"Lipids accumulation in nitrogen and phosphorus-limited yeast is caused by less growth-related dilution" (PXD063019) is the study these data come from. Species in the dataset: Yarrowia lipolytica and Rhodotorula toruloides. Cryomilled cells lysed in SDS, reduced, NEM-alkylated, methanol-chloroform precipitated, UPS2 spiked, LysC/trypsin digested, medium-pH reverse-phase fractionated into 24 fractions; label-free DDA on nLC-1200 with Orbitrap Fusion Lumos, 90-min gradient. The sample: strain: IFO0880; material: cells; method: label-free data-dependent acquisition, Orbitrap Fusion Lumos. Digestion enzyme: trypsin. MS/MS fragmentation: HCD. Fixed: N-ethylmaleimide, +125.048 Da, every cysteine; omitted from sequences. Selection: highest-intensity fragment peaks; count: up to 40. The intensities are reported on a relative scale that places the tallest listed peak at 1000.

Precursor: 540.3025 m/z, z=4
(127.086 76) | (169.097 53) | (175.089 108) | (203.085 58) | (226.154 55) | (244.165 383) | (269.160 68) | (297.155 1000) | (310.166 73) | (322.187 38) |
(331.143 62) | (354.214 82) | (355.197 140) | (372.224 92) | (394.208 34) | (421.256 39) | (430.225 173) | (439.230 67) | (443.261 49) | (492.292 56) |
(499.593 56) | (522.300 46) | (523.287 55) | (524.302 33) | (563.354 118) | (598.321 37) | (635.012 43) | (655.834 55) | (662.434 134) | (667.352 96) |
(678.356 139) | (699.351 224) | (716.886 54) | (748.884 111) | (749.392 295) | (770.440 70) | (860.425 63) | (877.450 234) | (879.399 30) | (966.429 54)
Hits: {"VRPPIVVSDVSRPHPM(+15.99)TVR": "85%"}
Chemical formula: C94H160N30O26S
Calculated monoisotopic mass: 2157.1841 Da
Intensity explained: 21%
Cleavages seen: 6 of 18
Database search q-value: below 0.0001
Stretches of unproven order: V1-R2, P3-V6, V10-H14, P15-R19
Assigned peaks: y5++ (310.166); y13+++ (499.593); prec-CH4SO++++ (524.302); y10++ (598.321); y17+++ (635.012); y11++ (655.834); b6 (662.434); y12-CH4SO++ (667.352); y12++ (699.351); y13-CH4SO++ (716.886); y13++ (748.884); b14++ (770.440)